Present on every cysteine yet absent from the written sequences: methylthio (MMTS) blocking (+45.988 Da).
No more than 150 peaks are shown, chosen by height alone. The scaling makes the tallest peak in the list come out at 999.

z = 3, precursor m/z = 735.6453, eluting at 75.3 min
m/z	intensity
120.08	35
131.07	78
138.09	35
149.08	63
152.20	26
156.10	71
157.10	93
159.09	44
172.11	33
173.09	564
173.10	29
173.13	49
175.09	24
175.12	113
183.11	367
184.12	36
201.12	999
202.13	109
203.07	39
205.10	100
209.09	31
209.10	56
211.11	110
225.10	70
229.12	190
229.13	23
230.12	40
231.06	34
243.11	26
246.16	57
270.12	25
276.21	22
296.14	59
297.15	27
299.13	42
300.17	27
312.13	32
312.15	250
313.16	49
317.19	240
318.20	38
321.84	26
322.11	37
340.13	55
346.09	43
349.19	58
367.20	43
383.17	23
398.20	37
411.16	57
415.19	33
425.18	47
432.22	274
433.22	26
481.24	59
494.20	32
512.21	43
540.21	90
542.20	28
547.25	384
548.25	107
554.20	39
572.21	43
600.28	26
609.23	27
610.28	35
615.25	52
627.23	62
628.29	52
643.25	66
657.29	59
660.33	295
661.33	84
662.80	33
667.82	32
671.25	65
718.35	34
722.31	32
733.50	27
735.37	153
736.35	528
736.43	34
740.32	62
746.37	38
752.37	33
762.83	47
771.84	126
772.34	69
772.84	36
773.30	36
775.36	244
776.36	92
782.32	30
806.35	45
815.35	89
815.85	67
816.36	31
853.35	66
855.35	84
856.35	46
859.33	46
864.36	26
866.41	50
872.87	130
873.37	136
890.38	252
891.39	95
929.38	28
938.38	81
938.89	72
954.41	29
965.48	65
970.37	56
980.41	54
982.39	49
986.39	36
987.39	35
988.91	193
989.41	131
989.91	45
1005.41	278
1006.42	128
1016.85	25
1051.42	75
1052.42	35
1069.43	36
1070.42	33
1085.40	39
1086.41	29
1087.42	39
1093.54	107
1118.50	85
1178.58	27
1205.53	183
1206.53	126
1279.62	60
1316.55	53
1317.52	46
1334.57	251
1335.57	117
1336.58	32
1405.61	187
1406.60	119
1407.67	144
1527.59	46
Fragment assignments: y1 at 175.12 | y2 at 246.16 | y3 at 317.19 | y4 at 432.22 | y5 at 547.25 | y6 at 660.33 | y7 at 775.36 | y8 at 890.38 | y9 at 1005.41 | y10 at 1118.50 | y11 at 1205.53 | y12 at 1334.57 | y13 at 1405.61 | y14²⁺ at 771.84 | y15²⁺ at 815.35 | y16²⁺ at 872.87 | y17²⁺ at 938.38 | y18²⁺ at 988.91 | b2 at 229.12 | b10 at 1087.42 | b14²⁺ at 773.30 | y2-NH3 at 229.13 | y3-NH3 at 300.17 | y4-NH3 at 415.19 | y9-H2O²⁺ at 494.20 | y12-H2O at 1316.55 | y14-H2O²⁺ at 762.83 | y15-H2O²⁺ at 806.35 | y17-H2O²⁺ at 929.38 | b2-H2O at 211.11 | b3-H2O at 312.15 | b7-H2O at 782.32 | b8-H2O at 853.35 | b9-H2O at 982.39 | b10-H2O at 1069.43 | b14-H2O at 1527.59 | a2 at 201.12 | int N[Deamidated]S at 203.07 | int HA at 209.10 | int SH at 225.10 | int DD at 231.06 | int SHA at 296.14 | int N[Deamidated]SH-H2O at 322.11 | int N[Deamidated]SH at 340.13 | int DDD at 346.09 | int N[Deamidated]SHA at 411.16 | int SHAE at 425.18 | a2 iso1 at 202.13 | b2 iso1 at 230.12 | b3-H2O iso1 at 313.16 | y3 iso1 at 318.20 | y4 iso1 at 433.22 | y5 iso1 at 548.25 | y6 iso1 at 661.33 | y14²⁺ iso1 at 772.34 | y14²⁺ iso2 at 772.84 | y7 iso1 at 776.36 | y15²⁺ iso1 at 815.85 | y15²⁺ iso2 at 816.36 | y16²⁺ iso1 at 873.37 | y8 iso1 at 891.39 | y17²⁺ iso1 at 938.89 | y18²⁺ iso1 at 989.41 | y18²⁺ iso2 at 989.91 | y9 iso1 at 1006.42 | y11 iso1 at 1206.53 | y12 iso1 at 1335.57 | y12 iso2 at 1336.58 | y13 iso1 at 1406.60
Proposed sequence: EVTMN[Deamidated]SHAESLDDDLDDAAR
Conf.: 99%
Monoisotopic mass: 2203.9175 Da | Explained intensity: 61% | Bond coverage: 18 of 19 | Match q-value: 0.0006 | Order taken from the database: E1-V2

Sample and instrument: Species of origin: Marchantia polymorpha. Digested with trypsin. Peptides were fragmented with HCD and the spectra were recorded on Orbitrap Exploris 480.